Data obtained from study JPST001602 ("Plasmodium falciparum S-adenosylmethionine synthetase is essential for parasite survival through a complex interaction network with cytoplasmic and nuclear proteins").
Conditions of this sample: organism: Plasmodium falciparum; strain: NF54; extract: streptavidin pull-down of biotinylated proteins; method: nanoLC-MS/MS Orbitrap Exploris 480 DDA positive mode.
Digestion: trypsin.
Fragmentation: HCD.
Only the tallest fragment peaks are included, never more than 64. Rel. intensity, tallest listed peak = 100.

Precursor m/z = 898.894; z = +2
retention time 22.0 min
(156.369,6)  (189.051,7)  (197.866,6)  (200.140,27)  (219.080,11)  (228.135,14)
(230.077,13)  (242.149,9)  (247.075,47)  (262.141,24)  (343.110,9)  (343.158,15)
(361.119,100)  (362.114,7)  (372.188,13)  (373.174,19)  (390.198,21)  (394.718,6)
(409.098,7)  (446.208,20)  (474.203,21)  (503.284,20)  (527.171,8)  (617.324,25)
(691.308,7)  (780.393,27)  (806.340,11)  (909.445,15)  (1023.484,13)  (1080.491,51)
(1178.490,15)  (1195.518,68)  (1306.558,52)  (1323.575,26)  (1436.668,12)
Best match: MDNLQDGNEYNLQDK 0.99
Formula: C73H113N21O30S
Calculated mass: 1795.7683 Da
Intensity explained: 90%
Bonds covered: 12 of 14
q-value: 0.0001
Marked peaks: NL-CO internal at 200.140, a2 at 219.080, NL internal at 228.135, DN internal at 230.077, LQ internal at 242.149, b2 at 247.075, y2 at 262.141, b3-H2O at 343.110, b3 at 361.119, y3-H2O at 372.188, y3-NH3 at 373.174, y3 at 390.198, y7-H2O++ at 446.208, b4 at 474.203, y4 at 503.284, y5 at 617.324, y6 at 780.393, y7 at 909.445, y8 at 1023.484, y9 at 1080.491, y10-NH3 at 1178.490, y10 at 1195.518, y11-NH3 at 1306.558, y11 at 1323.575, y12 at 1436.668